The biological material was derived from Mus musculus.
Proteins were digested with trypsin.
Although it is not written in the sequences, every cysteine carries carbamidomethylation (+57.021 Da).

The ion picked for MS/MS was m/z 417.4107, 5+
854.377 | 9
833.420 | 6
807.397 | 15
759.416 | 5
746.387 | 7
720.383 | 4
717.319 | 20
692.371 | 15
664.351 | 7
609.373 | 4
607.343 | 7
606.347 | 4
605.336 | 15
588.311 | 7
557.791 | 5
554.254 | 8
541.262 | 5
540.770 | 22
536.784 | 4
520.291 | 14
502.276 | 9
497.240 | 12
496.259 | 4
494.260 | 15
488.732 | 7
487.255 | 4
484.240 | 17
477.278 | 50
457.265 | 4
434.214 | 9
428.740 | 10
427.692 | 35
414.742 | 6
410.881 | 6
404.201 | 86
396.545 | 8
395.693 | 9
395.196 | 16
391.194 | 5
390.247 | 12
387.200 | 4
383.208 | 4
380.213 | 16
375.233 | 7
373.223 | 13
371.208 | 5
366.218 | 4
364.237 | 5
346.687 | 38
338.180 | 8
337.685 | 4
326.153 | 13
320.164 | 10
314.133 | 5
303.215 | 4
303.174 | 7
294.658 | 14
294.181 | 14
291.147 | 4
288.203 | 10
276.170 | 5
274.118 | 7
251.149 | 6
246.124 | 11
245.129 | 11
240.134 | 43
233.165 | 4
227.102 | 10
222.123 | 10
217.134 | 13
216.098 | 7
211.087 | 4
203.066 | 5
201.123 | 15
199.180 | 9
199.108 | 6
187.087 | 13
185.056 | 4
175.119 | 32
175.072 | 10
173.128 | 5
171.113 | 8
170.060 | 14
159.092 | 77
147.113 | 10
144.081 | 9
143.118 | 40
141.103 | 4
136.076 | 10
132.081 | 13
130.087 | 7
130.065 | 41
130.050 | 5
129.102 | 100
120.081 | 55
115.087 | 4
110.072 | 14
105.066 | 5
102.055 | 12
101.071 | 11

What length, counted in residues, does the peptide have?
17 residues.

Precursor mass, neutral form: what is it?
The calculation (m/z − 1.00728) × 5 returns 2082.017 Da.

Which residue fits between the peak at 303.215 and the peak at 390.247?
Observed difference: 87.032. Matching residue: serine (S). Residue mass: 87.032.

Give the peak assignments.
101.071 imm(Q) | 102.055 a1 | 120.081 imm(F) | 159.092 imm(W) | 175.072 internal SS | 175.119 y1 | 185.056 internal DS-H2O | 199.108 internal PE-CO | 203.066 internal DS | 216.098 internal SQ | 217.134 internal PF-CO | 227.102 internal PE | 240.134 b2-H2O | 245.129 internal PF | 246.124 internal SW-CO | 274.118 internal SW | 276.170 internal FK | 294.658 y5-NH3++ | 303.174 y5++ | 303.215 y2 | 314.133 internal PES | 337.685 y6-H2O++ | 338.180 y6-NH3++ | 346.687 y6++ | 373.223 y3-NH3 | 380.213 b6-H2O++ | 390.247 y3 | 395.196 y7-H2O++ | 395.693 y7-NH3++ | 404.201 y7++ | 428.740 b7-H2O++ | 477.278 y4 | 488.732 y8-NH3++ | 497.240 y8++ | 520.291 internal PFKF | 536.784 b9-H2O++ | 588.311 y5-NH3 | 605.336 y5 | 692.371 y6 | 746.387 internal PFKFPE | 759.416 b6-H2O | 807.397 y7

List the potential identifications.
EKPFKFPESWDSQSSKR
Conf.: high, 99%
Alternative assignments: -

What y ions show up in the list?
y1, y2, y3, y4, y5, y6, y7 and y8.